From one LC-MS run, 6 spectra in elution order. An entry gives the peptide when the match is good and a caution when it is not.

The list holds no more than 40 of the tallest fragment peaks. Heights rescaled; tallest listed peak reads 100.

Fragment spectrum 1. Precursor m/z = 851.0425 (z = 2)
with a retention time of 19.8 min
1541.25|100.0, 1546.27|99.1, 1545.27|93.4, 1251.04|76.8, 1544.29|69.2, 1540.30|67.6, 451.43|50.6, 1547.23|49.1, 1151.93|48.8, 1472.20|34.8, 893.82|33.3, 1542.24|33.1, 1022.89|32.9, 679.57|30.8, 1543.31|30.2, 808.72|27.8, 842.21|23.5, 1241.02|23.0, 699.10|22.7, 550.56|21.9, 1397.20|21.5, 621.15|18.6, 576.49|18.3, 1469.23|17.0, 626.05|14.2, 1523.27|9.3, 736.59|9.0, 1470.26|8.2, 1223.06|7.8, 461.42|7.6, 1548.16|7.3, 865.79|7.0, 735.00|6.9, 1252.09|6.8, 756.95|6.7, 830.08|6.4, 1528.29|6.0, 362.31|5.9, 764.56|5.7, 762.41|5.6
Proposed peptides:
1. (+304.21)-GVK(+304.21)EEVK(+304.21) [firm, 99%]
Peak identities: 451.43 is y1 +K(+304.21) | 550.56 is y2 +V | 679.57 is y3 +E | 808.72 is y4 +E | 1241.02 is y5 +K(+304.21) | 621.15 is y5++ | 362.31 is b1 +(+304.21)-G | 461.42 is b2 +V | 893.82 is b3 +K(+304.21) | 1022.89 is b4 +E | 1151.93 is b5 +E | 576.49 is b5++ | 1251.04 is b6 +V | 626.05 is b6++ | 865.79 is a3 | 842.21 is parent-H2O++ | 1252.09 is b6 M+1

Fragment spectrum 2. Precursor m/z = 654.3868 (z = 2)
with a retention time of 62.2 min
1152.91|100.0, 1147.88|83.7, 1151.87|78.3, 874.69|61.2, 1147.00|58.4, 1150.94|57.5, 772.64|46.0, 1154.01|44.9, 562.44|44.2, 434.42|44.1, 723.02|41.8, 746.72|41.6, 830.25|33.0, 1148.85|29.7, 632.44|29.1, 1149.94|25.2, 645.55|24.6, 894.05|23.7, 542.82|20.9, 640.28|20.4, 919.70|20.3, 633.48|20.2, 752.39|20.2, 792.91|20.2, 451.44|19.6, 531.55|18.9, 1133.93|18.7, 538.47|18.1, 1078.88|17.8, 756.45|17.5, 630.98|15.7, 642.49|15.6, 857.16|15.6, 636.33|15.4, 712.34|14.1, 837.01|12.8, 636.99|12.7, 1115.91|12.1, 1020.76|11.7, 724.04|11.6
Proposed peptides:
1. (+304.21)-EQPLFTLR [firm, 99%]
Peak identities: 746.72 is y6 | 874.69 is y7 +Q | 434.42 is b1 +(+304.21)-E | 562.44 is b2 +Q | 772.64 is b4 +PL | 919.70 is b5 +F | 1020.76 is b6 +T | 1133.93 is b7 +L | 642.49 is b3-NH3 | 645.55 is parent-H2O++

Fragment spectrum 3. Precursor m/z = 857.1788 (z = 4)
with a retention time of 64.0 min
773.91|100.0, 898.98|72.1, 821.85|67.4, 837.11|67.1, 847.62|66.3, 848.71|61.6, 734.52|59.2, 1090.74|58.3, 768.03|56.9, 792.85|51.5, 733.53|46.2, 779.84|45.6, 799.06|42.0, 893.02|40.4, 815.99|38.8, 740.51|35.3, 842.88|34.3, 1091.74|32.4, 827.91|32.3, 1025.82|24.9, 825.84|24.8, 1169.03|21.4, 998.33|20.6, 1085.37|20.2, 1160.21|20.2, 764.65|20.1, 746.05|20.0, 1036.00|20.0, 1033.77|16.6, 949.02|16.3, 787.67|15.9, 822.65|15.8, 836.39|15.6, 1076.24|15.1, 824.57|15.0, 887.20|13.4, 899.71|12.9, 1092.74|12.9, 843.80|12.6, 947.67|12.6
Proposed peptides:
1. (+304.21)-TEQGGAHFSVSSLAEGSVTSVGSVNPAENFR [tentative, 60%]
Peak identities: 733.53 is y6 | 847.62 is y7 +N | 1033.77 is y9 +SV | 1090.74 is y10 +G | 1169.03 is b21++ | 1091.74 is y10 M+1

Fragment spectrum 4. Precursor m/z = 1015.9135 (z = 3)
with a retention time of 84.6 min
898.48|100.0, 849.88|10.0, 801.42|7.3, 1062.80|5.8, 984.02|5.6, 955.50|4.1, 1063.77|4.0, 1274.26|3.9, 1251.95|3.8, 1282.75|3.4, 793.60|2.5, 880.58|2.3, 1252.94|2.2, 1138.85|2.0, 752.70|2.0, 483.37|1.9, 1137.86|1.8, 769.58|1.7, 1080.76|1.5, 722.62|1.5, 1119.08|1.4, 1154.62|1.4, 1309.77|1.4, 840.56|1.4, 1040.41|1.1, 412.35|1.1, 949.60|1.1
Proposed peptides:
1. (+42.01)-AAQVAPAAASSLGNPPPPPPSELK(+304.21)K(+304.21) [firm, 99%]
Peak identities: 801.42 is y9++ | 849.88 is y10++ +P | 898.48 is y11++ +P | 955.50 is y12++ +N | 984.02 is y13++ +G | 412.35 is b4 | 793.60 is b9 | 880.58 is b10 +S | 1080.76 is b12 +SL | 1251.95 is b14 +GN | 1062.80 is b12-H2O | 1063.77 is b12-H2O M+1 | 1252.94 is b14 M+1

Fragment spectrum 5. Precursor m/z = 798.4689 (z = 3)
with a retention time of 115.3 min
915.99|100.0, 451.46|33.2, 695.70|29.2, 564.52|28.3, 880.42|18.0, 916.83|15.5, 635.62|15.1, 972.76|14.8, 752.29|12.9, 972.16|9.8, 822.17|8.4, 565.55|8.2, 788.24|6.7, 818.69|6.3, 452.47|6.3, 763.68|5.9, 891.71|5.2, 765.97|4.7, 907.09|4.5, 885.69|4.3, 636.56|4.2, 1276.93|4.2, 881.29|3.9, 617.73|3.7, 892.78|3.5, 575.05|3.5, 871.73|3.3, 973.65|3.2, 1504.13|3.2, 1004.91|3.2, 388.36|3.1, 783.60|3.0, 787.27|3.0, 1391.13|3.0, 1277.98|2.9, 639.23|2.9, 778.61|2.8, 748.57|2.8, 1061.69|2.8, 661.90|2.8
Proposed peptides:
1. (+304.21)-EITGINDTQILQQALK(+304.21) [firm, 99%]
Peak identities: 451.46 is y1 +K(+304.21) | 564.52 is y2 +L | 635.62 is y3 +A | 763.68 is y4 +Q | 891.71 is y5 +Q | 1004.91 is y6 +L | 818.69 is b5 | 575.05 is b8++ +NDT | 1276.93 is b9 +Q | 639.23 is b9++ | 695.70 is b10++ +I | 752.29 is b11++ +L | 880.42 is b13++ +QQ | 915.99 is b14++ +A | 972.16 is b15++ +L | 452.47 is y1 M+1 | 565.55 is y2 M+1 | 636.56 is y3 M+1 | 892.78 is y5 M+1 | 1277.98 is b9 M+1

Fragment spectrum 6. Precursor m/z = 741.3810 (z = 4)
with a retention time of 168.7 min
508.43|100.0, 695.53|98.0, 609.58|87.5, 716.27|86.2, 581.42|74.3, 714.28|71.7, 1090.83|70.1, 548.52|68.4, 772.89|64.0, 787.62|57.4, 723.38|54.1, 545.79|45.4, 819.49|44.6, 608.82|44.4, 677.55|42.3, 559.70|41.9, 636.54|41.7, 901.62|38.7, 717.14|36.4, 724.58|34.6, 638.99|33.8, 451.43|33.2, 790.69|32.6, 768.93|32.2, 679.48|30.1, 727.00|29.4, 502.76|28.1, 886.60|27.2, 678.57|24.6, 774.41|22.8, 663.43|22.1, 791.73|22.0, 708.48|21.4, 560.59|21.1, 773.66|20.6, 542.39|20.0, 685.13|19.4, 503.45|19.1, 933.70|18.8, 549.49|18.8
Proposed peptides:
1. (+304.21)-SAESPQDAADLFTDLENAFQGK(+304.21) [good, 90%]
Peak identities: 451.43 is y1 +K(+304.21) | 508.43 is y2 +G | 636.54 is y3 +Q | 663.43 is y9++ | 787.62 is y11++ +FT | 901.62 is y13++ +DL | 679.48 is b4 | 695.53 is b11++ | 768.93 is b12++ +F | 819.49 is b13++ +T | 933.70 is b15++ +DL | 1090.83 is b18++ +ENA | 886.60 is b6-H2O

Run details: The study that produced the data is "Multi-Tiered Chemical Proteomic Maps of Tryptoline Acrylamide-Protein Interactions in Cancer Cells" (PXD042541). The sample was taken from Homo sapiens. Human cancer cells treated with alkynylated stereoprobes; labelled proteins enriched and analysed by multiplexed chemoproteomic LC-MS/MS on Orbitrap Fusion/Eclipse. Recorded for this sample: strain: Ramos; material: cells. Proteins were proteolysed with trypsin. The fragmentation method was CID. Fragment m/z values are accurate only to about 0.5.